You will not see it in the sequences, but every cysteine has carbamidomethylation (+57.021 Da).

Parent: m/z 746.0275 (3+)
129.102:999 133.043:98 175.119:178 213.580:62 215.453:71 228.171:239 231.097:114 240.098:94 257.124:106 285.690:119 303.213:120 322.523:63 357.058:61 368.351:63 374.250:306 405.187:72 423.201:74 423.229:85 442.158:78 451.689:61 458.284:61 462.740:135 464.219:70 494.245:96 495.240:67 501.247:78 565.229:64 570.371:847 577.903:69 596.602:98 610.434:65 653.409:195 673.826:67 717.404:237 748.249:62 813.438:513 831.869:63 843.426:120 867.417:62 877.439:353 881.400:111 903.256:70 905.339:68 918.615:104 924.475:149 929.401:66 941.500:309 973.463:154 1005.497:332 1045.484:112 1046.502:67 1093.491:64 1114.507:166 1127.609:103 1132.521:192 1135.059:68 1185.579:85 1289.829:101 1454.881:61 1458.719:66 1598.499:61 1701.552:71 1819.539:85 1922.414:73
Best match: VKTEQQESDSVQCM[Oxidation]PVAKR
Confidence: high
Chemical formula: C90H154N28O34S2
Monoisotopic mass: 2235.0624 Da
Explained intensity: 50%
Bonds covered: 11 of 18
From protein: Nucleus accumbens-associated protein 1 (NACC1, Q96RE7)
Protein positions: 166-184
Measured neutral mass: 2235.061 Da
Peak annotations: 133.043: imm(C(cam)) | 175.119: y1 | 228.171: b2 | 285.690: y5++ | 303.213: y2 | 374.250: y3 | 570.371: y5 | 653.409: y6-CH4SO | 717.404: y6 | 813.438: y7-CH4SO | 843.426: b7 | 877.439: y7 | 881.400: y15-NH3++ | 941.500: y8-CH4SO | 1005.497: y8 | 1045.484: b9 | 1114.507: b10-H2O | 1132.521: b10

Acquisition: The sample originates from Homo sapiens. Sample details: clinical group: histologically normal; time: fetal; material: heart; extract: basic reversed-phase peptide fractionation; method: basic reversed-phase fractionation, LTQ Orbitrap Elite; fraction: 07. Protease used: trypsin. Method used for fragmentation: HCD.